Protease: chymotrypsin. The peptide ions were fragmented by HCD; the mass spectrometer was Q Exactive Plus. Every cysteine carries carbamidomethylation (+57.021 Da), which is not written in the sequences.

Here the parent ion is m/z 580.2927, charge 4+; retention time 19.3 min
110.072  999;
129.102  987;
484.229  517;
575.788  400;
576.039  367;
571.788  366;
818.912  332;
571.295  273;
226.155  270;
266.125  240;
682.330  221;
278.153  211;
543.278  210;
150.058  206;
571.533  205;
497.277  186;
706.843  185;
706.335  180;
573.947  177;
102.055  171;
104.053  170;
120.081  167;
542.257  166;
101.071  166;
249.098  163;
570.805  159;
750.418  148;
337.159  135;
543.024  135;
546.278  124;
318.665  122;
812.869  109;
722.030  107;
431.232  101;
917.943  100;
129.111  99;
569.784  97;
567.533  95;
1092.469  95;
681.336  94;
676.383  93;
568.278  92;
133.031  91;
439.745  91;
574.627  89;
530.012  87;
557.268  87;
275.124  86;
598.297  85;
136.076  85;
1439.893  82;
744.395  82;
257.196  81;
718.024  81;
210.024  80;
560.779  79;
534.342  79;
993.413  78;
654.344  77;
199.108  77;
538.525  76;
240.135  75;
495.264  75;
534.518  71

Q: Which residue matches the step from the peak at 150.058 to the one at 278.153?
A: The step is 128.095; lysine (K) has residue mass 128.095 and matches it.

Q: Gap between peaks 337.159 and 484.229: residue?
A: The difference is 147.070, which corresponds to phenylalanine (F), residue mass 147.068.

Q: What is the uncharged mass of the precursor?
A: 2317.142 Da, i.e. (m/z − 1.00728) × 4.

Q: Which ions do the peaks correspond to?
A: 101.071 immonium Q | 102.055 immonium E | 104.053 immonium M | 110.072 immonium H | 120.081 immonium F | 150.058 y1 | 199.108 int PT | 226.155 int PK | 249.098 b2-NH3 | 257.196 int KK | 266.125 b2 | 278.153 y2 | 337.159 b3 | 431.232 y7-NH3(2+) | 439.745 y7(2+) | 484.229 b4 | 534.342 y4 | 546.278 y14(3+) | 575.788 parent-H2O(4+) | 576.039 parent-NH3(4+) | 598.297 y10(2+) | 682.330 b6 | 706.335 y12(2+) | 706.843 y12(2+) M+1 | 750.418 y6 | 818.912 y14(2+)

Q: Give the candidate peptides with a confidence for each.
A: HQAFPTPKSESTEQSEKKKM (confident)

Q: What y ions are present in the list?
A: y1, y2, y4, y6, y7, y10, y12 and y14.

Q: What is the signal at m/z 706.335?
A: m/z 706.335 represents y12(2+), namely the last 12 residues (SESTEQSEKKKM), charge 2+.

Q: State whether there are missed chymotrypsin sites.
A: None present.

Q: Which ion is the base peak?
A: The ion immonium H gives the peak at m/z 110.072; it corresponds to the immonium ion of histidine.